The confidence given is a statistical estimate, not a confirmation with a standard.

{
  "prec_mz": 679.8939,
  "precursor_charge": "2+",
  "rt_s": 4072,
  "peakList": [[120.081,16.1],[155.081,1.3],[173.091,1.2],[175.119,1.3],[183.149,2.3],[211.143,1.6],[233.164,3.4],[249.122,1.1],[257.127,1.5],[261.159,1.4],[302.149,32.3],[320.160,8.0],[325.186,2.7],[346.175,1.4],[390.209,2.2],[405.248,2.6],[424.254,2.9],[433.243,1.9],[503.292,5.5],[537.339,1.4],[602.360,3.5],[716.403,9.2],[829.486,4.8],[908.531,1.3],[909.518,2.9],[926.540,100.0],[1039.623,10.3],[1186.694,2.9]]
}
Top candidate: ATFLPLNVIQSR
Assignment confidence: confident
Modified residues: none
Elemental formula: C62H103N17O17
Theoretical neutral mass: 1357.7718 Da
Mass error: +1.1 ppm
Peak identities: 175.119 [y1], 390.209 [y3], 503.292 [y4], 602.360 [y5], 716.403 [y6], 829.486 [y7], 926.540 [y8], 1039.623 [y9], 1186.694 [y10], 173.091 [b2], 320.160 [b3], 433.243 [b4], 908.531 [y8-H2O], 909.518 [y8-NH3], 155.081 [b2-H2O], 302.149 [b3-H2O], 405.248 [a4], 183.149 [int. LP-CO], 211.143 [int. LP], 233.164 [int. FL-CO], 249.122 [int. TF], 261.159 [int. FL], 325.186 [int. PLN], 424.254 [int. PLNV], 537.339 [int. PLNVI], 120.081 [Imm-F]

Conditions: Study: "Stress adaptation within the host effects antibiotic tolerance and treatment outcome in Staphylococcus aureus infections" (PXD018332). Sample source (organism): Staphylococcus aureus. Digestion: trypsin. These spectra were measured on Q Exactive.